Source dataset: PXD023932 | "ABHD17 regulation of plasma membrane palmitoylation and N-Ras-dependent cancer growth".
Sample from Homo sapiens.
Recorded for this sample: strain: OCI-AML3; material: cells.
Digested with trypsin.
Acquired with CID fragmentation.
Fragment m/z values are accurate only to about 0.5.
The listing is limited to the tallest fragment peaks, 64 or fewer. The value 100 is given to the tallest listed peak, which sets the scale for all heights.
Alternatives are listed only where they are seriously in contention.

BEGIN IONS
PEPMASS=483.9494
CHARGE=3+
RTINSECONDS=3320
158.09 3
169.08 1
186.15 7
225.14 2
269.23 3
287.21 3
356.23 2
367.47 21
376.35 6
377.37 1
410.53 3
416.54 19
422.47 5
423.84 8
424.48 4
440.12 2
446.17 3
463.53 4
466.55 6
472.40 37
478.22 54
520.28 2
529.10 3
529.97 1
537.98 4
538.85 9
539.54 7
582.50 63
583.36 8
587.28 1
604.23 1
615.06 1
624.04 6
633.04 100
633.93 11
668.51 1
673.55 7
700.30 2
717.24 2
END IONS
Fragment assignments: 158.09 = a(2)+ | 186.15 = b(2)+ | 269.23 = b(3)-H2O+ | 287.21 = b(3)+ | 367.47 = y(2)++ | 376.35 = y(1)+ | 377.37 = y(1)+ iso1 | 416.54 = y(7)-H2O+++ | 423.84 = y(3)++ | 472.40 = y(4)-H2O++ | 478.22 = precursor-H2O+++ | 537.98 = b(8)++ | 538.85 = y(5)++ | 582.50 = y(6)++ | 604.23 = b(6)+ | 633.04 = y(7)++
Putative peptide: NATSDDIK[TMT6plex]K[TMT6plex], probability 0.99
Theoretical neutral mass: 1448.8241 Da
Mass error: +1.6 ppm
Explained intensity: 80%
Source protein: DnaJ homolog subfamily C member 5 (DNAJC5, Q9H3Z4)
Residues: 25-33
Taxon: Homo sapiens
Stretches of unproven order: N1-A2